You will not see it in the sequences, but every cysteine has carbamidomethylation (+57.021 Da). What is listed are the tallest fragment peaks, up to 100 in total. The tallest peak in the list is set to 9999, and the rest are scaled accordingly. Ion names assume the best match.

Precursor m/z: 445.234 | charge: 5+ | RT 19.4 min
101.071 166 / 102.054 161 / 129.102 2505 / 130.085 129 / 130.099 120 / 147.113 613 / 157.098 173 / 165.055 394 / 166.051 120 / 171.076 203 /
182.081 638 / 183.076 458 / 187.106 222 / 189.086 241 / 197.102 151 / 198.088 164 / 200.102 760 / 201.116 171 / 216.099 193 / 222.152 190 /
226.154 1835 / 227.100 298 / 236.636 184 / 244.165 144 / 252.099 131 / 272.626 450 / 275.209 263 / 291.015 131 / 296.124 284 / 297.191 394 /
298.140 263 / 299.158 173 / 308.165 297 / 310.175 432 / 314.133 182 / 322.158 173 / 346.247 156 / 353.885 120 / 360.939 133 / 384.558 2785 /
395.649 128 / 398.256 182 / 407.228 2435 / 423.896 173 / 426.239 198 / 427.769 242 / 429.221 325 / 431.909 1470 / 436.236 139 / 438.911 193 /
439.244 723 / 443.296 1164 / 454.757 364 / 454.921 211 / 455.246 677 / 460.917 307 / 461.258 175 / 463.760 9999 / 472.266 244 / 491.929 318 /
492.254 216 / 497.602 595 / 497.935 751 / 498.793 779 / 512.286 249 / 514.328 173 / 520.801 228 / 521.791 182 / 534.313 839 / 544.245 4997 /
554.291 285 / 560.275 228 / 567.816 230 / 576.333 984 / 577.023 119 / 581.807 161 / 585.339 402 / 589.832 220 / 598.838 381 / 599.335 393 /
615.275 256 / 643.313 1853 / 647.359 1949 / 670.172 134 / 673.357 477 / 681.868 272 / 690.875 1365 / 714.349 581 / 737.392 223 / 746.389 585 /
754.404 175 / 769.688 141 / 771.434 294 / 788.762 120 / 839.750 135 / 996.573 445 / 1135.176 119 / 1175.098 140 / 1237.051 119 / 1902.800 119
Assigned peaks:
101.071,imm. Q
102.054,imm. E
129.102,y(1)-H2O+
130.085,y(1)-NH3+
147.113,y(1)+
197.102,b(2)-NH3+
222.152,y(4)++
272.626,b(5)++
275.209,y(2)+
296.124,int SPE-H2O
297.191,int APK
298.140,int PEA
314.133,int SPE
322.158,b(6)++
346.247,y(3)+
429.221,b(4)+
431.909,y(12)+++
443.296,y(4)+
460.917,y(13)+++
498.793,y(9)++
514.328,y(5)+
534.313,y(10)++
544.245,b(5)+
554.291,int PKQEA
589.832,y(11)-H2O++
598.838,y(11)++
599.335,y(11)++ iso1
643.313,b(6)+
647.359,y(12)++
681.868,y(13)-H2O++
690.875,y(13)++
714.349,b(7)+
746.389,y(14)-NH3++
754.404,y(7)-NH3+
771.434,y(7)+
996.573,y(9)+
Ranked matches:
  GRNTDVAQSPEAPKQEAPAKK	0.99
Chemical formula: C93H156N30O33 | Monoisotopic mass: 2221.1451 Da | Source protein: Ribosome-binding protein 1 (RRBP1, Q9P2E9) | Residues: 607-627 | Protein's organism: Homo sapiens | Measured neutral mass: 2221.134 Da | Residues whose order the peaks leave open: G1-T4, P13-K14, Q15-E16

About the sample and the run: Sample from Homo sapiens. Acquired with HCD fragmentation.